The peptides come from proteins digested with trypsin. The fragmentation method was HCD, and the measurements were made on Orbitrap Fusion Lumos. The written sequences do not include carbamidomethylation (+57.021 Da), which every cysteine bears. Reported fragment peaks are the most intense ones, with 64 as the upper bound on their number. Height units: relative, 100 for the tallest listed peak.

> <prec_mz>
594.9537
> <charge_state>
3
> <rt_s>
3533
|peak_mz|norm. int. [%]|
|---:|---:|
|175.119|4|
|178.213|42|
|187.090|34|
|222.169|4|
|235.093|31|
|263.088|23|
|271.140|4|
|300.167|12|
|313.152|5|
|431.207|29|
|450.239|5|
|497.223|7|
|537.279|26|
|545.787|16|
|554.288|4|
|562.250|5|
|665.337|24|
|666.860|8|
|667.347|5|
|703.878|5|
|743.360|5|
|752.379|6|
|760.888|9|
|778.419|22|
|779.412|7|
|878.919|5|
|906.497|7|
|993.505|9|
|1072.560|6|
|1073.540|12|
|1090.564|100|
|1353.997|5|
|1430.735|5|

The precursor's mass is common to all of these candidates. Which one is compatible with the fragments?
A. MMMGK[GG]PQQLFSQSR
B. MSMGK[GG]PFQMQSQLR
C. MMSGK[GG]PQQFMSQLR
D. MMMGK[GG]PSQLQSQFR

D
Matches (b and y ions) = 7 for A, 1 for B, 3 for C and 11 for D.

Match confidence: 99%
Marked peaks:
- 175.119: y1
- 235.093: a2
- 263.088: b2
- 300.167: int(GK[GG])
- 313.152: int(PSQ)
- 431.207: int(MGK[GG])
- 450.239: y3
- 537.279: y4
- 545.787: y9²⁺
- 562.250: int(MMGK[GG])
- 665.337: y5
- 666.860: y10²⁺
- 752.379: y12-NH3²⁺
- 760.888: y12²⁺
- 778.419: y6
- 993.505: y8
- 1072.560: y9-H2O
- 1073.540: y9-NH3
- 1090.564: y9